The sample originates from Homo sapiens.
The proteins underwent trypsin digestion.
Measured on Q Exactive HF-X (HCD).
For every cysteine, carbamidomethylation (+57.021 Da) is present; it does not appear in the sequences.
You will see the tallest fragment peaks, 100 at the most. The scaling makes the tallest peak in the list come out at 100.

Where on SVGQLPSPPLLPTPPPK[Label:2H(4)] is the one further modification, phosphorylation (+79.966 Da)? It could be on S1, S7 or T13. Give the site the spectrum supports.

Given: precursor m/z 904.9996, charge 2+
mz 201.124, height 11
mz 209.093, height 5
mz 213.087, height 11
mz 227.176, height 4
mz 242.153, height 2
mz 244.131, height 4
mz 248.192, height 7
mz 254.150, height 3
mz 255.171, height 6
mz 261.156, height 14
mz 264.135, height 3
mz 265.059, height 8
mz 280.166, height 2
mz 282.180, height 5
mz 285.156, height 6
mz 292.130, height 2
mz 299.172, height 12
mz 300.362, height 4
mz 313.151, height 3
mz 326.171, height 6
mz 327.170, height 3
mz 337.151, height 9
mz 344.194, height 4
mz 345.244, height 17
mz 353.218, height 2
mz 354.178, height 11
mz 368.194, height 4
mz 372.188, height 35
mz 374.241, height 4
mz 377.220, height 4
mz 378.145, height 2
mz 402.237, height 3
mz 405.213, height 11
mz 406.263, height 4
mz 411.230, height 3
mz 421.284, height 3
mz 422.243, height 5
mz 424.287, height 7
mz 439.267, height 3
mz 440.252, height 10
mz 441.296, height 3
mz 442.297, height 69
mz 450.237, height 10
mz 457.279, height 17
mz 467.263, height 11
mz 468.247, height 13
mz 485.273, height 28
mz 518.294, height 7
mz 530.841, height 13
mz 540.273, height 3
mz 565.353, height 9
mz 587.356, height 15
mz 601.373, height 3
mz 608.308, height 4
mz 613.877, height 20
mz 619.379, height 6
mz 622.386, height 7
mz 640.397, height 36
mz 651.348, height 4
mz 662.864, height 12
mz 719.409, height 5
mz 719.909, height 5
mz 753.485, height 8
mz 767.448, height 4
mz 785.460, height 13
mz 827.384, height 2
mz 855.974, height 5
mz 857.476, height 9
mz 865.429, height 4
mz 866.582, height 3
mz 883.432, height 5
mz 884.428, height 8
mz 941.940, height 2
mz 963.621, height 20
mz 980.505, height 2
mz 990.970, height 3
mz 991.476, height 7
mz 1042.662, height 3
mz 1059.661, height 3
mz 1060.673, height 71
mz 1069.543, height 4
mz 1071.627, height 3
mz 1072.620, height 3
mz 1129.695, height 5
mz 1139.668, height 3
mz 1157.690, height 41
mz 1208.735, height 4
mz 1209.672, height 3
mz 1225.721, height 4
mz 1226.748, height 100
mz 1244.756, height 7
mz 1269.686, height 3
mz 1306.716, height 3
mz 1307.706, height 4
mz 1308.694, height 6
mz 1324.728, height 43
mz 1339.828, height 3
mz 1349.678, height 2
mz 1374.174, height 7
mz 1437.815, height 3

Modification site S7, peptide SVGQLPS[Phospho]PPLLPTPPPK[Label:2H(4)]. S7, not S1, is consistent with b4 at 372.188, b5 at 485.273 and y12 at 1324.728. A fit to y6 at 640.397, y9 at 963.621 and y10 at 1060.673 is obtained with S7 and not with T13.

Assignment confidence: 0.99
Assignments:
248.192: y2
345.244: y3
442.297: y4
640.397: y6
753.485: y7
963.621: y9
1060.673: y10
530.841: y10 2+
1324.728: y12
662.864: y12 2+
1437.815: y13
719.409: y13 2+
244.131: b3
372.188: b4
485.273: b5
424.287: y4-H2O
622.386: y6-H2O
1042.662: y10-H2O
1129.695: y11-H3PO4
1209.672: y11-H2O
565.353: y11-H3PO4 2+
1226.748: y12-H3PO4
1306.716: y12-H2O
1307.706: y12-NH3
613.877: y12-H3PO4 2+
1339.828: y13-H3PO4
354.178: b4-H2O
467.263: b5-H2O
468.247: b5-NH3
651.348: b7-H3PO4
1071.627: b11-H3PO4
1349.678: b13-H2O
344.194: a4
457.279: a5
227.176: int LL
242.153: int QL
265.059: int PS[Phospho]
285.156: int VGQ
299.172: int GQL
378.145: int LPS[Phospho]
421.284: int PPLL
619.379: int PPLLPT
719.909: y13 2+ isotope